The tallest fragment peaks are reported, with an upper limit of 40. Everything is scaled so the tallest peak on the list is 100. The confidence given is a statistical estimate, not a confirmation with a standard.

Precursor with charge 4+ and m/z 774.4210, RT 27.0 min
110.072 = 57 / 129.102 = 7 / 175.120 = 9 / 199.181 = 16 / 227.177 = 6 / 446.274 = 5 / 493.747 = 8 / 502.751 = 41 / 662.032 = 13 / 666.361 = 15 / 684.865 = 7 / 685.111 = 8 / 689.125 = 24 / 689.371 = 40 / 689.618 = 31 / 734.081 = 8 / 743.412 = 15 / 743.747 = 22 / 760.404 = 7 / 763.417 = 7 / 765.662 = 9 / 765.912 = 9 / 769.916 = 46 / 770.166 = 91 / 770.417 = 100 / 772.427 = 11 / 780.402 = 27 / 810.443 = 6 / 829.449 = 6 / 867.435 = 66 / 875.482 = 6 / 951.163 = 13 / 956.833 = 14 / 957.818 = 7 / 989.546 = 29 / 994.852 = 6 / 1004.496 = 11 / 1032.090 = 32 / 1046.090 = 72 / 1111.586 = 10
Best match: IIDGSSIRPGDRLVGLPSSGLHSNGYSLAR
Confidence: 90%
Next best: none in contention
Formula: C133H220N42O43; Monoisotopic mass: 3093.6319 Da; Matched intensity: 86%; Bonds covered: 11 of 29; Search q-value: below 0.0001; From protein: Phosphoribosylformylglycinamidine cyclo-ligase (purM, A0A1M6IVA6); Residues the ladder does not order: G4-D11, R12-G20, S27-A29
Matched peaks: 110.07 = H immonium, 175.12 = y1, 199.18 = a2, 227.18 = b2, 446.27 = y4, 493.75 = y9-H2O(2+), 502.75 = y9(2+), 662.03 = y19(3+), 666.36 = y6, 689.13 = y27(4+), 689.37 = y27(4+) 13C, 689.62 = y27(4+) 13C2, 743.41 = b22(3+), 743.75 = b22(3+) 13C, 769.92 = parent-H2O(4+), 770.17 = parent-NH3(4+), 770.42 = parent-NH3(4+) 13C, 772.43 = b23(3+), 780.40 = y7, 810.44 = b24(3+), 829.45 = b25(3+), 867.44 = y8, 956.83 = y28(3+), 989.55 = b20(2+), 1004.50 = y9, 1046.09 = b21(2+), 1111.59 = b11

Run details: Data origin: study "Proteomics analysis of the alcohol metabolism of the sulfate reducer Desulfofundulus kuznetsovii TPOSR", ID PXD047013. organism=Desulfofundulus sp. TPOSR. The proteins had been digested by trypsin. Mass spectrometer: Orbitrap Exploris 480. Fragmentation method: HCD.